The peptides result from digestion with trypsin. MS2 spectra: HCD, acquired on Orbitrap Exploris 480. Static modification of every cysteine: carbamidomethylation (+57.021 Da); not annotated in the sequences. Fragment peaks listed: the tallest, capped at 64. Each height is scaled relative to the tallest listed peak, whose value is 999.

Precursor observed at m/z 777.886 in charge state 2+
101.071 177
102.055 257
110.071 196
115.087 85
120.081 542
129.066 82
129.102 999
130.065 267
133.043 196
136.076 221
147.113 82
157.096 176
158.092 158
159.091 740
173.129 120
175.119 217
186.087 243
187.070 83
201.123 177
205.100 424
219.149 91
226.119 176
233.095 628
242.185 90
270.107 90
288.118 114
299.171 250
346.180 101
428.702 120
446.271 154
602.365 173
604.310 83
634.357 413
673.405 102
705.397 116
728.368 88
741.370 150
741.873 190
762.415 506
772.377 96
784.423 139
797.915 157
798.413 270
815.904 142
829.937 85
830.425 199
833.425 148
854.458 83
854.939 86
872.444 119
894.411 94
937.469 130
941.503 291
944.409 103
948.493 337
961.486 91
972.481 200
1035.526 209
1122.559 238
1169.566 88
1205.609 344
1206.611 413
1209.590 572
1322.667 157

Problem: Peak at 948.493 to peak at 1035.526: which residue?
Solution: The spacing of 87.033 matches serine (S), whose residue mass is 87.032.

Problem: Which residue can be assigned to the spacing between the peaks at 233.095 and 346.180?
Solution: Difference 113.085, in line with leucine or isoleucine (L/I) (residue mass 113.084).

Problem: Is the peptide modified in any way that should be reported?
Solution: No, none to report.

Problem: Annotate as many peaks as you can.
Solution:
- imm(F), 120.081
- y1-H2O+, 129.102
- y1+, 147.113
- imm(W), 159.091
- a2+, 205.100
- GAP internal, 226.119
- b2+, 233.095
- b3+, 346.180
- y6+, 634.357
- y7+, 705.397
- y8+, 762.415
- y9+, 948.493
- y10+, 1035.526
- y11+, 1122.559
- y12+, 1209.590
- y13+, 1322.667

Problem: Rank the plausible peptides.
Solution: TMISSSWGAPAAFTK
Match probability: 0.99